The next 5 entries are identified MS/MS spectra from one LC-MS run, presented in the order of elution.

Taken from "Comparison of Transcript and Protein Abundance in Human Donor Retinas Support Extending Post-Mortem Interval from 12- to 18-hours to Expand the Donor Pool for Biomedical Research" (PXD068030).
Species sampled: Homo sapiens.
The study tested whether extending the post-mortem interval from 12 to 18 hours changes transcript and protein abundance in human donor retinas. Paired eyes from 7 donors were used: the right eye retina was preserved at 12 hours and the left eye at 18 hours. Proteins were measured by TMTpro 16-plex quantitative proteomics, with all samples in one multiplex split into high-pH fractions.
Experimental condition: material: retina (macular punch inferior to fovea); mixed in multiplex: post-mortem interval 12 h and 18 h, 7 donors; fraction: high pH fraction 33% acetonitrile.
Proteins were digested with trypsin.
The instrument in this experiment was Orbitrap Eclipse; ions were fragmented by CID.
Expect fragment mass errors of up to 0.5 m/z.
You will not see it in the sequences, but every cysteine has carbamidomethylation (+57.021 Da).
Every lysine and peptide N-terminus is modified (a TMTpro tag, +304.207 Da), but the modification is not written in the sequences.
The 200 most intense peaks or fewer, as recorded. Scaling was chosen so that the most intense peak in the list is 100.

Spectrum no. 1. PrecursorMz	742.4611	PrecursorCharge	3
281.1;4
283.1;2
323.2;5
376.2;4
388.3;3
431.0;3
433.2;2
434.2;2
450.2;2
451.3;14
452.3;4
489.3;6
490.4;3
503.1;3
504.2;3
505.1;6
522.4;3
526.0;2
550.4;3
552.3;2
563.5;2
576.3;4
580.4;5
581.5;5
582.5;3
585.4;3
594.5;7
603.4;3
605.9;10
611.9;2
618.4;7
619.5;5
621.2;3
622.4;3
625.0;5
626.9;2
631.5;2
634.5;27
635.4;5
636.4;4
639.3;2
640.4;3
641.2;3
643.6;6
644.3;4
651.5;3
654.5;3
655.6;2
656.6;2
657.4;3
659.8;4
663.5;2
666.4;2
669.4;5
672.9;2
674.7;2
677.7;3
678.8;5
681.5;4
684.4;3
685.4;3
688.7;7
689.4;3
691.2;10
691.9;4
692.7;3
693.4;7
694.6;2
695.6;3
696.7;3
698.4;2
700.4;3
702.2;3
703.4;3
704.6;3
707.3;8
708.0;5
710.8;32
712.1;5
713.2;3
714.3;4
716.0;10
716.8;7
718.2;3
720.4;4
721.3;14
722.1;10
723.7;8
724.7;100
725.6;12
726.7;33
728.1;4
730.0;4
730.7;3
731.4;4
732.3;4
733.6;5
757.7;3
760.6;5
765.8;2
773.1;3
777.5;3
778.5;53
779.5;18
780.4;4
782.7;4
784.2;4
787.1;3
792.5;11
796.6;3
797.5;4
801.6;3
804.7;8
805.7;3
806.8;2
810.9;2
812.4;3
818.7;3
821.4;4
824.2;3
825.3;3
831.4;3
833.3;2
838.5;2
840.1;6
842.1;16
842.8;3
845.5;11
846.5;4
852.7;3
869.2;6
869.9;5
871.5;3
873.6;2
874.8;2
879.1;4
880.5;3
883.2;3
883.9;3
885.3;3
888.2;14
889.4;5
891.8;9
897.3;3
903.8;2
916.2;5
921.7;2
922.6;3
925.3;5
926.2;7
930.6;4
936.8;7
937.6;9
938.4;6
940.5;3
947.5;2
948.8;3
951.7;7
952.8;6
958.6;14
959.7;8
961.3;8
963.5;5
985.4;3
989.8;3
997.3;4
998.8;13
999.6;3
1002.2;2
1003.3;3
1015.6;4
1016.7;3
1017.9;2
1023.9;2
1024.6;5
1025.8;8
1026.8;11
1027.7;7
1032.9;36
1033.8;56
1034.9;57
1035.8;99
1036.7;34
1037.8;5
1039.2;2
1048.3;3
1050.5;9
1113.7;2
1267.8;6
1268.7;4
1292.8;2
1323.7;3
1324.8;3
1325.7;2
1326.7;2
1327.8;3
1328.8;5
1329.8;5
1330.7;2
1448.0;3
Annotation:
724.7 → b8(2+)
778.5 → y4
634.5 → y6(2+)
779.5 → y4 iso1
958.6 → b6
888.2 → b11(2+)
451.3 → y1
845.5 → b5
691.2 → y7(2+)
605.9 → y5(2+)
804.7 → y9(2+)
959.7 → b6 iso1
618.4 → b3
1267.8 → y6
489.3 → b2
580.4 → y2
452.3 → y1 iso1
846.5 → b5 iso1
376.2 → b1
1015.6 → b7
681.5 → y3
1268.7 → y6 iso1
1016.7 → b7 iso1
1448.0 → b8
490.4 → b2 iso1
Suggested sequence: AIENLIGKPTEK (prob. 0.99)
Modified residues: only the fixed ones
Precursor mass error: +0.1 ppm
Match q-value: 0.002

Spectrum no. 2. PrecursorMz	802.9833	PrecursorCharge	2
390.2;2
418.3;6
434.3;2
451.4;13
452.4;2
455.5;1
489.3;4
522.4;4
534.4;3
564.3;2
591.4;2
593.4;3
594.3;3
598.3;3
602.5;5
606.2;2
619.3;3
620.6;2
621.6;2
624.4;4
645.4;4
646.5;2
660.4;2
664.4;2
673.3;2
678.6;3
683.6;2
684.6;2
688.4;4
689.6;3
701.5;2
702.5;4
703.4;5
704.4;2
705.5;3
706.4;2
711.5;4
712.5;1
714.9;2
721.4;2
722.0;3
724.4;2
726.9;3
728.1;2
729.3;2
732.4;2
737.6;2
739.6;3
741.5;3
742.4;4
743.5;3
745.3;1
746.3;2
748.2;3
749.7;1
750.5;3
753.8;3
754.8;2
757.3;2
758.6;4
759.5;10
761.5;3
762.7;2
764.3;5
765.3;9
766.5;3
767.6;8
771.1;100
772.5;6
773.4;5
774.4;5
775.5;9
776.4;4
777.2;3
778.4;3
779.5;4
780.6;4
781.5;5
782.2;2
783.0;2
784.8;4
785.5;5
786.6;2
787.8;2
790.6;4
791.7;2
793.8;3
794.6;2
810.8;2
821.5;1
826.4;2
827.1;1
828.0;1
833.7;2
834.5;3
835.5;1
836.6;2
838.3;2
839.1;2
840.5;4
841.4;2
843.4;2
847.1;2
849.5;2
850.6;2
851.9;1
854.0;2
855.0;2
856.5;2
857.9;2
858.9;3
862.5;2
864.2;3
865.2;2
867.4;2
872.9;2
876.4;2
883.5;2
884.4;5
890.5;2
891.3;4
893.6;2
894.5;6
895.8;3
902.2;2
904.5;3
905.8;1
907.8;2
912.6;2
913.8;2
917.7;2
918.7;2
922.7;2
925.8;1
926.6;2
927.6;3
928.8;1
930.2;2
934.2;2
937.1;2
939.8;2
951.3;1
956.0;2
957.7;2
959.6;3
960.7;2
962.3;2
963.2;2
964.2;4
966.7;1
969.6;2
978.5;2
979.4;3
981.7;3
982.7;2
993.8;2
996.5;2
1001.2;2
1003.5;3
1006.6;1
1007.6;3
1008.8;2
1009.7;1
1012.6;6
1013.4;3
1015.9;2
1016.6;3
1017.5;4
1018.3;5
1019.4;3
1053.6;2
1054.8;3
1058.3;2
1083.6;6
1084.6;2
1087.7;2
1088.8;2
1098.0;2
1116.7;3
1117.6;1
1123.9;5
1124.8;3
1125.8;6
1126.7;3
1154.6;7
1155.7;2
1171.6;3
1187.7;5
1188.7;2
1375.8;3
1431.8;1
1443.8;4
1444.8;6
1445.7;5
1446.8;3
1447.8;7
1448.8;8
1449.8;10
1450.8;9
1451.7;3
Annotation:
451.4 → y1
1154.6 → b7
418.3 → b1
894.5 → b5
1187.7 → y7
602.5 → b3
711.5 → y3
489.3 → b2
840.5 → y4
1116.7 → y6
1003.5 → y5
1007.6 → b6
598.3 → y2
1155.7 → b7 iso1
1188.7 → y7 iso1
452.4 → y1 iso1
841.4 → y4 iso1
1117.6 → y6 iso1
712.5 → y3 iso1
Suggested sequence: IALYELM(+15.99)K (prob. 0.90)
Modified residues: oxidation on M7
Precursor mass error: +1.0 ppm
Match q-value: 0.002

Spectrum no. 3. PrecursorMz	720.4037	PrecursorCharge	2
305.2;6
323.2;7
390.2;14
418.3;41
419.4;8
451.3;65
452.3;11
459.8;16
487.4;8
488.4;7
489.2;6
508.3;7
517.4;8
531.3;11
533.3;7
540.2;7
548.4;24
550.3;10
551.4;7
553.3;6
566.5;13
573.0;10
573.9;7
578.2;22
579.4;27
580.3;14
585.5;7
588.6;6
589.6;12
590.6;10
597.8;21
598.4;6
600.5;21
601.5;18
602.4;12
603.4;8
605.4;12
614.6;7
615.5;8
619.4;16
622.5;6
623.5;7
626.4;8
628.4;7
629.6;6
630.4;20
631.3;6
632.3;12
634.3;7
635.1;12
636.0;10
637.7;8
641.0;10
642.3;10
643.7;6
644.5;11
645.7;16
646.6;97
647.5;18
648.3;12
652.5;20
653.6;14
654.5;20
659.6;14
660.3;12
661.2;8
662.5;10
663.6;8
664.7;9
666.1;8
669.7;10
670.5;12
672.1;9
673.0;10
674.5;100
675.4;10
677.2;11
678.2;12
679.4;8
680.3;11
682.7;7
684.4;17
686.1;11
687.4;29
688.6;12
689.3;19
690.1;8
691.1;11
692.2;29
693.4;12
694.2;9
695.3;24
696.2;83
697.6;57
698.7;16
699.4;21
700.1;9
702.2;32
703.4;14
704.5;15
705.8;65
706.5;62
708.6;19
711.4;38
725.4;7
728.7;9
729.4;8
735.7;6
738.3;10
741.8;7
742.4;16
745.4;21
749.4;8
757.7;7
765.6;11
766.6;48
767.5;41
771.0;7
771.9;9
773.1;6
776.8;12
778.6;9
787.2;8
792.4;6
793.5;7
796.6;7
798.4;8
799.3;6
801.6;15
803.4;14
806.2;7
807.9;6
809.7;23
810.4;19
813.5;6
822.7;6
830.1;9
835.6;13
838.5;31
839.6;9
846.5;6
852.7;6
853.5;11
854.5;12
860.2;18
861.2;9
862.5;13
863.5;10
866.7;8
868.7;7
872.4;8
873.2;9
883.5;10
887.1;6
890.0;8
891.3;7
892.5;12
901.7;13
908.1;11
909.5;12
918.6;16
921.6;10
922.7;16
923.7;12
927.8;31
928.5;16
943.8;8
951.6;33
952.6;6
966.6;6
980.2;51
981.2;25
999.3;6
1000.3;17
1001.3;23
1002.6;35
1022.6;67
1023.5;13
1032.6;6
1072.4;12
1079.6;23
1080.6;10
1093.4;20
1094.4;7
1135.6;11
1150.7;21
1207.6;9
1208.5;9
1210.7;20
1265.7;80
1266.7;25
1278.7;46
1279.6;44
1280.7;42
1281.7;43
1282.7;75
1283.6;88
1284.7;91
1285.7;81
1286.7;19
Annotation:
1265.7 → b8
1022.6 → y8
418.3 → b1
711.4 → p-H2O(2+)
951.6 → b5
838.5 → b4
1266.7 → b8 iso1
1079.6 → b6
1150.7 → b7
390.2 → a1
862.5 → y7
1023.5 → y8 iso1
1080.6 → b6 iso1
550.3 → a2
839.6 → b4 iso1
419.4 → b1 iso1
725.4 → b3
952.6 → b5 iso1
Suggested sequence: LCFLLQADR (prob. 0.90)
Modified residues: only the fixed ones
Precursor mass error: +0.1 ppm
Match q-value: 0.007

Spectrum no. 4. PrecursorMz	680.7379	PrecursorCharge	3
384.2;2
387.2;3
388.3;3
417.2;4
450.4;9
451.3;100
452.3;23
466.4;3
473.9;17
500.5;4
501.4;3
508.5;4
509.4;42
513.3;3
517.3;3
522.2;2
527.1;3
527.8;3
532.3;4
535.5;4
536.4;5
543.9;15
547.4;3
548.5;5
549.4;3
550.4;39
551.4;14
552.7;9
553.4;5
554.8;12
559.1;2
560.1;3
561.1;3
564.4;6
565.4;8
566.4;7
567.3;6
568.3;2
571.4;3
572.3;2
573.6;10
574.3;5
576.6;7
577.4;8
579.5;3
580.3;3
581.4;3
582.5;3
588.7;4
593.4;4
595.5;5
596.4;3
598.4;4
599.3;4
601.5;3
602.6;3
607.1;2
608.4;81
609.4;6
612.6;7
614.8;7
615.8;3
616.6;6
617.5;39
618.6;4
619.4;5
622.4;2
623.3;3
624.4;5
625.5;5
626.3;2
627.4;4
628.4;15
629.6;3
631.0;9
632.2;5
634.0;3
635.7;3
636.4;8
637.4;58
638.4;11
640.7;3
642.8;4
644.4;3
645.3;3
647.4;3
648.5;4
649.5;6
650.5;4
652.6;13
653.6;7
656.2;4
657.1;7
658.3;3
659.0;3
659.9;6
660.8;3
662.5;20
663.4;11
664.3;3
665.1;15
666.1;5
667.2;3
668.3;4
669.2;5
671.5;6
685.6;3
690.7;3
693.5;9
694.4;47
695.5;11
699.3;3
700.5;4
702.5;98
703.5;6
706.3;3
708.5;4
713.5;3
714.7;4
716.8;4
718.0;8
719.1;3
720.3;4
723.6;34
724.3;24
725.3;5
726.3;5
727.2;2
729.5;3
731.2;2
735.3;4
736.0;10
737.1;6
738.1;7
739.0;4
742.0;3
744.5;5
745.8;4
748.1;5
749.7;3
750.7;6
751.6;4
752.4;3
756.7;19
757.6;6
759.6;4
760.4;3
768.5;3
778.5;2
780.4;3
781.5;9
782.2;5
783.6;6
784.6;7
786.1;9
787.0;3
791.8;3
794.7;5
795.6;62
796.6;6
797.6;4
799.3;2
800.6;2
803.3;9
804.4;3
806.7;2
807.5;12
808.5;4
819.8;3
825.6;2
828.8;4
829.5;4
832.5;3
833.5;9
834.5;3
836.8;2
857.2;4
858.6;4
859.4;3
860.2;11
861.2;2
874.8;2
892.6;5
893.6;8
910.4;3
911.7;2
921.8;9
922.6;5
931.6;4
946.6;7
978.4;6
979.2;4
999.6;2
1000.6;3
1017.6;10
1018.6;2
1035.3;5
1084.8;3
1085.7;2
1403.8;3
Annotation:
451.3 → y1
702.5 → b12(2+)
608.4 → b10-H2O(2+)
795.6 → b13(2+)
637.4 → y2
694.4 → y3
509.4 → b8(2+)
617.5 → b10(2+)
452.3 → y1 iso1
473.9 → b7(2+)
543.9 → b9-H2O(2+)
665.1 → b11-H2O(2+)
807.5 → y4
695.5 → y3 iso1
638.4 → y2 iso1
1017.6 → b8
693.5 → b12-H2O(2+)
833.5 → b6
946.6 → b7
808.5 → y4 iso1
834.5 → b6 iso1
1403.8 → b12
1018.6 → b8 iso1
Suggested sequence: STVGALLASELGWK (prob. 0.99)
Modified residues: only the fixed ones
Precursor mass error: +0.3 ppm
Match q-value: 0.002

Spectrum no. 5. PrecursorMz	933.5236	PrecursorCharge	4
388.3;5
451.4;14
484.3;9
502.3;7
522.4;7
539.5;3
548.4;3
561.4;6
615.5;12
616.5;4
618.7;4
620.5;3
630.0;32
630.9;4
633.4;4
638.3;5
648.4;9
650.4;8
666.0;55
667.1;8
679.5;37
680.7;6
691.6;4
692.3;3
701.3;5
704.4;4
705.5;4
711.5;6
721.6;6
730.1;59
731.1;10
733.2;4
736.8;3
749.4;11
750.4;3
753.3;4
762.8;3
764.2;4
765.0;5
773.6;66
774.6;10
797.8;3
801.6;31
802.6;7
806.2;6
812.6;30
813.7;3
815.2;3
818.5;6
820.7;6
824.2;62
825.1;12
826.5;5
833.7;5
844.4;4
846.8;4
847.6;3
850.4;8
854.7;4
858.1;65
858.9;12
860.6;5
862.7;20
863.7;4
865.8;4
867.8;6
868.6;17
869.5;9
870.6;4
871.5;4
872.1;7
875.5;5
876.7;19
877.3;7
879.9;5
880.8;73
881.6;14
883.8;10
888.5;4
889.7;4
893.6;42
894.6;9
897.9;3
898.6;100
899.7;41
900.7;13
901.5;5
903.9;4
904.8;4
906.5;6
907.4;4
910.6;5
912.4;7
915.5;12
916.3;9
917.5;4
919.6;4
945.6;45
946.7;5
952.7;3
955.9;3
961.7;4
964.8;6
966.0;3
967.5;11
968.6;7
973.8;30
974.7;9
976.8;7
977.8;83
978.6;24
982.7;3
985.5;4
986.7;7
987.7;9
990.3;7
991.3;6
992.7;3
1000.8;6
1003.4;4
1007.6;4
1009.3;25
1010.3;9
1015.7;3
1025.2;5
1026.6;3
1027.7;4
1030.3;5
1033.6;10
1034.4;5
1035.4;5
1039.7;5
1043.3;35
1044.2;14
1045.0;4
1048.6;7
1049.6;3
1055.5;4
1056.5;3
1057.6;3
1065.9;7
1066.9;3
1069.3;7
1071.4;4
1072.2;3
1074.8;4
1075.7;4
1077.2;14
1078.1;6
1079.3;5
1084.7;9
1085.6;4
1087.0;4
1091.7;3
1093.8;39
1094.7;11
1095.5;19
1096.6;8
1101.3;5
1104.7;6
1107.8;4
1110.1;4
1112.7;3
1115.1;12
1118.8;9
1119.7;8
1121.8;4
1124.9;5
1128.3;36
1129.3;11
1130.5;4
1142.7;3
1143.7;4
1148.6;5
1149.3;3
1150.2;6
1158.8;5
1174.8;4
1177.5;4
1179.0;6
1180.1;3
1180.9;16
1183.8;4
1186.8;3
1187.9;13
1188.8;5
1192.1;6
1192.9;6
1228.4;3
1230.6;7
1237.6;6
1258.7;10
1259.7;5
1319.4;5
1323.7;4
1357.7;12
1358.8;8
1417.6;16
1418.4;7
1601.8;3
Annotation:
898.6 → y8
977.8 → b15-H2O(2+)
880.8 → y13(2+)
773.6 → y11(2+)
858.1 → b12(2+)
824.2 → y12(2+)
730.1 → y10(2+)
666.0 → y9(2+)
893.6 → b13(2+)
899.7 → y8 iso1
1093.8 → b17(2+)
679.5 → b9(2+)
1128.3 → b18-H2O(2+)
1043.3 → b16(2+)
630.0 → b8(2+)
801.6 → y7
973.8 → y15(2+)
1009.3 → y16(2+)
1095.5 → b7
868.6 → b5
1417.6 → b20(2+)
1187.9 → y19(2+)
615.5 → y5
1357.7 → b9
967.5 → b6
1258.7 → b8
484.3 → y4-H2O or b6(2+)
1084.7 → b17-H2O(2+)
869.5 → b5 iso1
1358.8 → b9 iso1
1096.6 → b7 iso1
802.6 → y7 iso1
502.3 → y4
968.6 → b6 iso1
638.3 → b3
1259.7 → b8 iso1
616.5 → y5 iso1
1601.8 → b11
Suggested sequence: YAVDDVQYVDEIASVLTSQKPSVLLTLR (prob. 0.99)
Modified residues: only the fixed ones
Precursor mass error: -1.0 ppm
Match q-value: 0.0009